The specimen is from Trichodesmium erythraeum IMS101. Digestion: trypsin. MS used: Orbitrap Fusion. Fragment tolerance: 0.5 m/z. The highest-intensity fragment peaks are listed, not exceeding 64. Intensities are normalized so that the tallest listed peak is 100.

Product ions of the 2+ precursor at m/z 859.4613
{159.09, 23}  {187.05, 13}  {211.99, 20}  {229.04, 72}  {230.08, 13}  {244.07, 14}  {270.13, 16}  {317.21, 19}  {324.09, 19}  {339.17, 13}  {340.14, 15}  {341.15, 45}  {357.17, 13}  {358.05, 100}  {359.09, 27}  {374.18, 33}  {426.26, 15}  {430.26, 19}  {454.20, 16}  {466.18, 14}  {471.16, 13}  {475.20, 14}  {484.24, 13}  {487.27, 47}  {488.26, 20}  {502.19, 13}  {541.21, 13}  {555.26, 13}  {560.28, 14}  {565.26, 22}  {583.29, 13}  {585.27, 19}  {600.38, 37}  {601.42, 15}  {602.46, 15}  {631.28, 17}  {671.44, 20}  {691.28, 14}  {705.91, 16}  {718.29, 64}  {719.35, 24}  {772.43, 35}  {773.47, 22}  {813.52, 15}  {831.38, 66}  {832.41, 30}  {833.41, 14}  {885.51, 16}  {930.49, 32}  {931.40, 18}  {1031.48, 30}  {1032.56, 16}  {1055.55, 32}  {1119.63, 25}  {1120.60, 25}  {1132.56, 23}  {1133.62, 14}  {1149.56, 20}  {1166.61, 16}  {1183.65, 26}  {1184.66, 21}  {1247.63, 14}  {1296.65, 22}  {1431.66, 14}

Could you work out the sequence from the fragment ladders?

A neutral mass of 1716.908 Da follows from the precursor at m/z 859.4613 with charge 2+.

Reading the y ions from the C-terminus, with water plus a proton (19.018) as the start:
y(n) 317.21: +298.19 = a gap, left open
y(n) 430.26: +113.05 = L/I
y(n) 487.27: +57.01 = G
y(n) 600.38: +113.11 = L/I
y(n) 671.44: +71.06 = A
y(n) 772.43: +100.99 = T
y(n) 885.51: +113.08 = L/I
y(n) 1032.56: +147.05 = possibly F, or M(+15.99)
y(n) 1119.63: +87.07 = S
y(n) 1247.63: +128.00 = K/Q
Subtract the last y ion from the whole peptide (MH+): 470.29 = a gap, left open

b series, read from the N-terminus, starting from a proton (1.007):
b2 229.04: +228.03 = a gap that may be D + L/I, or E + V, or M + P, or N + N (this step gives no order)
b3 358.05: +129.01 = E
b4 471.16: +113.11 = L/I

Combined: [gap 228.03]EL(K/Q)S[gap 147.05]LTALGL[gap 298.19]. These steps give only the mass of each gap. Each L may be isoleucine.

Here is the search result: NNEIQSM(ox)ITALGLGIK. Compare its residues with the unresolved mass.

The gap of 228.03 is NN, calculated 228.086.
The gap of 147.05 is M(ox), calculated 147.035.
The gap of 298.19 is GIK, calculated 298.200.
The peptide's calculated mass is 1716.908 Da.

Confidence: confident, 99%
Fragment matches:
mz,ion
358.05,b3
229.04,b2
487.27,y5
341.15,b3-NH3
600.38,y6
772.43,y8
359.09,b3+i
1119.63,y11
773.47,y8+i
671.44,y7
488.26,y5+i
211.99,b2-NH3
317.21,y3
430.26,y4
885.51,y9
1032.56,y10
454.20,b4-NH3
601.42,y6+i
340.14,b3-H2O
560.28,y11(2+)
1247.63,y12
471.16,b4
583.29,y6-NH3